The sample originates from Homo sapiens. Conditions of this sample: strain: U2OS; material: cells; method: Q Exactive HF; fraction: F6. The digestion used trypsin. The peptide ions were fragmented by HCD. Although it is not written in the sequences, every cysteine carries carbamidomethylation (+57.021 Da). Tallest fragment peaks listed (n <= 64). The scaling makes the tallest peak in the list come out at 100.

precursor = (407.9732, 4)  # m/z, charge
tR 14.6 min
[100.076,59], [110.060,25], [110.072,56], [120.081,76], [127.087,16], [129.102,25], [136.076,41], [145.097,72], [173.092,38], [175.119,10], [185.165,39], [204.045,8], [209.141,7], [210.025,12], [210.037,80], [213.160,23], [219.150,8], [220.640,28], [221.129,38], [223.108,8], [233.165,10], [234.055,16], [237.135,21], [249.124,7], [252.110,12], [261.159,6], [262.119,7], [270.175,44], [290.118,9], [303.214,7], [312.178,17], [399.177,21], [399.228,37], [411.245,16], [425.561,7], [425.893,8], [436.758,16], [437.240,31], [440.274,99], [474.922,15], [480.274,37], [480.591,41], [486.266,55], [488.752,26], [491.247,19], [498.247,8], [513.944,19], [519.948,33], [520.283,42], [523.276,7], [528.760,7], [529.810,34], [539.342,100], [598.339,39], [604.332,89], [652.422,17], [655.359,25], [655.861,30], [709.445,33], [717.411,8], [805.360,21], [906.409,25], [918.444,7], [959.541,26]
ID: ATFNHVSYGIVHRK
Estimated confidence: high
Elemental formula: C74H113N23O19
Error: +3.3 ppm
Intensity explained: 67%
Bonds covered: 12 of 13
Source protein: Zinc finger protein 287 (ZNF287, Q9HBT7)
Taxon: Homo sapiens
Measured neutral mass: 1627.864 Da
Explained peaks:
539.34 → y4
440.27 → y3
120.08 → imm F
145.10 → a2
110.07 → imm H
486.27 → y12^3
270.18 → y4^2
520.28 → y13^3 iso1
136.08 → imm Y
598.34 → y10^2
185.17 → internal IV-CO
173.09 → b2
221.13 → internal TF-CO
399.23 → y10^3
480.27 → y8^2
529.81 → y9^2
709.45 → y6
519.95 → y13^3
437.24 → y11^3
655.86 → y11^2 iso1
220.64 → y3^2
959.54 → y8
129.10 → y1-H2O
655.36 → y11^2
213.16 → internal IV
237.14 → internal HV
399.18 → internal FNH
652.42 → y5
436.76 → y7^2
252.11 → internal NH
498.25 → internal FNHV
262.12 → internal FN
249.12 → internal TF
303.21 → y2
209.14 → internal HV-CO